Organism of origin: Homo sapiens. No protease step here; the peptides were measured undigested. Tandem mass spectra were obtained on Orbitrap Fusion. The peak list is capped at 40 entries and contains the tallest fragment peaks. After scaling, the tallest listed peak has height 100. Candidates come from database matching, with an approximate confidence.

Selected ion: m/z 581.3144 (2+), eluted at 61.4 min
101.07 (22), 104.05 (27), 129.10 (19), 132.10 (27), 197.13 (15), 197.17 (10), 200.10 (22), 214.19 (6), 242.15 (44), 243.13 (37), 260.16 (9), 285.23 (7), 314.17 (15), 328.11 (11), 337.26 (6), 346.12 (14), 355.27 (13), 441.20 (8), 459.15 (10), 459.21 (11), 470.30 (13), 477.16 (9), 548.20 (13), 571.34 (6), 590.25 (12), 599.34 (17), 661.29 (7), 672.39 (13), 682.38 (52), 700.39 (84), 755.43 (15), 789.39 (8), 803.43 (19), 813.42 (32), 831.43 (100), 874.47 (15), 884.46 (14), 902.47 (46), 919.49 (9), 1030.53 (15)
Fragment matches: 101.07: immonium Q; 104.05: immonium M; 132.10: y1; 200.10: int(AQ); 214.19: a2; 242.15: y2-H2O; 243.13: y2-NH3; 260.16: y2; 314.17: y3-NH3; 328.11: int(DET-H2O); 337.26: b3-H2O; 346.12: int(DET); 355.27: b3; 459.21: int(IDET); 470.30: b4; 477.16: int(DETM); 571.34: a5; 599.34: b5; 672.39: a6; 682.38: b6-H2O; 700.39: b6; 803.43: a7; 813.42: b7-H2O; 831.43: b7; 874.47: a8; 884.46: b8-H2O; 902.47: b8; 1030.53: b9
Potential peptides:
* KIIDETMAQL (almost certain)
Monoisotopic mass: 1160.6111 Da
Cleavages seen: 7 of 9
Taxon: Homo sapiens
Precursor neutral mass: 1160.614 Da
Stretches of unproven order: K1-I3